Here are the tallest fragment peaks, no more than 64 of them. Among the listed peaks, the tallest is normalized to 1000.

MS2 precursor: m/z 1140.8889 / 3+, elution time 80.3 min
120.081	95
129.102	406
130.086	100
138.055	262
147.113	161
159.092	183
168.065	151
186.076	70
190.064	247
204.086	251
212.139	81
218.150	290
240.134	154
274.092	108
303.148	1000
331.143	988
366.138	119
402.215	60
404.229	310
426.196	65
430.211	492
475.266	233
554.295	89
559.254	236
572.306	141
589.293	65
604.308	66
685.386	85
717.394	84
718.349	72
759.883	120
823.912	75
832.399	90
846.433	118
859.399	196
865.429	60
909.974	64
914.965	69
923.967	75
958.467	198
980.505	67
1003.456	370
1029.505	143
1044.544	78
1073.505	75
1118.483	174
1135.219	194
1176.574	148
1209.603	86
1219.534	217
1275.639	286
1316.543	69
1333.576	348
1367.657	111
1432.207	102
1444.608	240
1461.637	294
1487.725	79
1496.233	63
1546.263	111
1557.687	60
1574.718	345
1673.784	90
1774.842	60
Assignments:
- y1 +K, 147.11
- y2 +A, 218.15
- y3 +W, 404.23
- y4 +A, 475.27
- y5 +E, 604.31
- y6 +N, 718.35
- y7 +N, 832.40
- y9 +GN, 1003.46
- y10 +D, 1118.48
- y11 +T, 1219.53
- y12 +N, 1333.58
- y13 +Q, 1461.64
- y14 +I, 1574.72
- y15 +V, 1673.78
- y16 +T, 1774.84
- y19 2+ +KDQ, 1073.51
- y25 2+, 1367.66
- y27 2+ +EK, 1496.23
- b2 +[Carbamidomethyl]-C[Carbamidomethyl]L, 331.14
- b3 +V, 430.21
- b4 +E, 559.25
- b7 +KGD, 859.40
- b8 +V, 958.47
- b9 +A, 1029.51
- b10 +F, 1176.57
- b11 +V, 1275.64
- b13 2+ +KD, 759.88
- b14 2+ +Q, 823.91
- b16 2+ +TV, 923.97
- b17 2+ +I, 980.51
- b18 2+ +Q, 1044.54
- b21 2+ +NTD, 1209.60
- y1-H2O, 129.10
- y1-NH3, 130.09
- y12-NH3, 1316.54
- y13-NH3, 1444.61
- y14-NH3, 1557.69
- y27-NH3 2+, 1487.73
- b15-H2O 2+, 865.43
- b16-H2O 2+, 914.97
- a1, 190.06
- a2, 303.15
- a3, 402.22
- prec-NH3 3+, 1135.22
- imm(F), 120.08
- imm(W), 159.09
Candidate: [Carbamidomethyl]-C[Carbamidomethyl]LVEKGDVAFVKDQTVIQNTDGNNNEAWAK [medium, 70%]
Neutral mass: 3419.645 Da

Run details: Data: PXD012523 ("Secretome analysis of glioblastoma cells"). Taxonomy: Homo sapiens. The peptides come from proteins digested with trypsin. The spectra come from Q Exactive, and fragmentation was by HCD.